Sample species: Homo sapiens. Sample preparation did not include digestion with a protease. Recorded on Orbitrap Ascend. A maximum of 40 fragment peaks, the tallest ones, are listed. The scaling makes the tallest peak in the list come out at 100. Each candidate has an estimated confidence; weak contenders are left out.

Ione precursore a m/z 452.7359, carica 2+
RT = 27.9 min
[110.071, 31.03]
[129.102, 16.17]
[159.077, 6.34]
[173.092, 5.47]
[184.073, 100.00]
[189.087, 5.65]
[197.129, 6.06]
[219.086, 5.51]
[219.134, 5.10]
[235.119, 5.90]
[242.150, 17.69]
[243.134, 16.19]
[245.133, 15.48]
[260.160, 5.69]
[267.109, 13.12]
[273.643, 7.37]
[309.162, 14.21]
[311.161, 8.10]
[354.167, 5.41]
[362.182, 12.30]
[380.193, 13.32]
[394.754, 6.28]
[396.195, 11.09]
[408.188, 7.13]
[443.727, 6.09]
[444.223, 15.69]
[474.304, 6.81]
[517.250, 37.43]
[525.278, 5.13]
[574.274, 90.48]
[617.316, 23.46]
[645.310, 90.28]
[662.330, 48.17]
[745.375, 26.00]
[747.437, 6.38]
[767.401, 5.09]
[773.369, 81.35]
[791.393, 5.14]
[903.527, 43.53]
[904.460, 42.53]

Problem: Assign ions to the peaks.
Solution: imm(H) = 110.071, y2-H2O = 242.150, y2-NH3 = 243.134, y2 = 260.160, b2 = 267.109, b3-H2O = 362.182, b3 = 380.193, p-H2O^2+ = 443.727, p-NH3^2+ = 444.223, b4 = 517.250, y5 = 525.278, b5 = 574.274, a6 = 617.316, b6 = 645.310, a7 = 745.375, y7 = 767.401, b7 = 773.369, p = 904.460

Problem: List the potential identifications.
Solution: HELHGAQL [99%]

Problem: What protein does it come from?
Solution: Protein mono-ADP-ribosyltransferase PARP10 (PARP10, Q53GL7), residues 71 to 78.

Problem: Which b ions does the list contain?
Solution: b2, b3, b4, b5, b6 and b7.

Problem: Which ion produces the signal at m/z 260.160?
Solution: Identity of m/z 260.160: y2 - the last 2 residues (QL), charge 1+.